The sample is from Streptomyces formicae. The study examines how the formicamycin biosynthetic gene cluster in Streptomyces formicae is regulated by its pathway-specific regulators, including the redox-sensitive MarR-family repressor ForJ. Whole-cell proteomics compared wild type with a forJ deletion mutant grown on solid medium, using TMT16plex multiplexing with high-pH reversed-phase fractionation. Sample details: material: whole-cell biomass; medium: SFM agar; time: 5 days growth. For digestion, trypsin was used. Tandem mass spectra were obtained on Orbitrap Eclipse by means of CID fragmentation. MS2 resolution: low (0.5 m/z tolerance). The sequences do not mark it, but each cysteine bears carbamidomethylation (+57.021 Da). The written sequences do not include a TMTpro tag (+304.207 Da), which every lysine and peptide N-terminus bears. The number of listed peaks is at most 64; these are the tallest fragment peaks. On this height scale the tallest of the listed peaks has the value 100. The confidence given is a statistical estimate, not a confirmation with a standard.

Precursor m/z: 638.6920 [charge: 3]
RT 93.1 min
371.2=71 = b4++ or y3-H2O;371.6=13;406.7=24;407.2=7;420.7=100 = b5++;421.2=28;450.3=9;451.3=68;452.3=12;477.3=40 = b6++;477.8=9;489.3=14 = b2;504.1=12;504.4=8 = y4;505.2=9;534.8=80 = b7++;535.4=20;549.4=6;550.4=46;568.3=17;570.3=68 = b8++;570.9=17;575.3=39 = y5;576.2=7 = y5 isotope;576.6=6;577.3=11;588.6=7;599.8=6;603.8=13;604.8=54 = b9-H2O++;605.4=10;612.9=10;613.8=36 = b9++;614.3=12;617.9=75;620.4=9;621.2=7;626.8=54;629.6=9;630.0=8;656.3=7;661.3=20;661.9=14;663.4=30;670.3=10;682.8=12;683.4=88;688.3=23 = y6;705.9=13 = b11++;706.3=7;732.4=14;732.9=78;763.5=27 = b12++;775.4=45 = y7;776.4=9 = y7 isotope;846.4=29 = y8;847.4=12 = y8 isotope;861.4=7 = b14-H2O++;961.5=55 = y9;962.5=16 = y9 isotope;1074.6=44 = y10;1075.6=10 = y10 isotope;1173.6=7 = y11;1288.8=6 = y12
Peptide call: ALHDVLDASLADLTR
Assignment confidence: leaning, 80%
Also possible: ALHDVIDASLADLTR (doubtful, 20%)
Precursor neutral mass: 1913.054 Da